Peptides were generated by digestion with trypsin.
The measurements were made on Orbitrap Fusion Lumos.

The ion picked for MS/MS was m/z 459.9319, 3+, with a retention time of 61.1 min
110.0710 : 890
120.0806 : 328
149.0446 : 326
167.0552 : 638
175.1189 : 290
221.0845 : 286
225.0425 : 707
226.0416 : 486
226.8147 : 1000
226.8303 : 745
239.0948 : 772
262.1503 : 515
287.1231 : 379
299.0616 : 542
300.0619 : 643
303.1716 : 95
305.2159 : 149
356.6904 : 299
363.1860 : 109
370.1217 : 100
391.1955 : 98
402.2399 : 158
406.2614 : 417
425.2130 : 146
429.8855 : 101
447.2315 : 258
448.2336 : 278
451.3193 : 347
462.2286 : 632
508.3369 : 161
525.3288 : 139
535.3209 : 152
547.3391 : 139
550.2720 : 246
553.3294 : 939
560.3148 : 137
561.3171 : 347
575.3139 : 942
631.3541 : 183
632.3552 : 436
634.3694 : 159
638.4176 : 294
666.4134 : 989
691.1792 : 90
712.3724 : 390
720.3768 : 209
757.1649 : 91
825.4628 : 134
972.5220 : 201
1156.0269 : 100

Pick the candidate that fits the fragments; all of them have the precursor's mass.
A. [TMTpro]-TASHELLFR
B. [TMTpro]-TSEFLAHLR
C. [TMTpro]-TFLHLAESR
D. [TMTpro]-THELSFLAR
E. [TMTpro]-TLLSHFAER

The peptide is [TMTpro]-TFLHLAESR (C).

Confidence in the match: 0.99
Fragment annotation: 110.0710 [immonium H], 120.0806 [immonium F], 175.1189 [y1], 262.1503 [y2], 305.2159 [whole tag], 356.6904 [y6²⁺], 391.1955 [y3], 402.2399 [b4²⁺], 406.2614 [b1], 462.2286 [y4], 535.3209 [b2-H2O], 553.3294 [b2], 575.3139 [y5], 638.4176 [a3], 666.4134 [b3], 712.3724 [y6], 825.4628 [y7], 972.5220 [y8]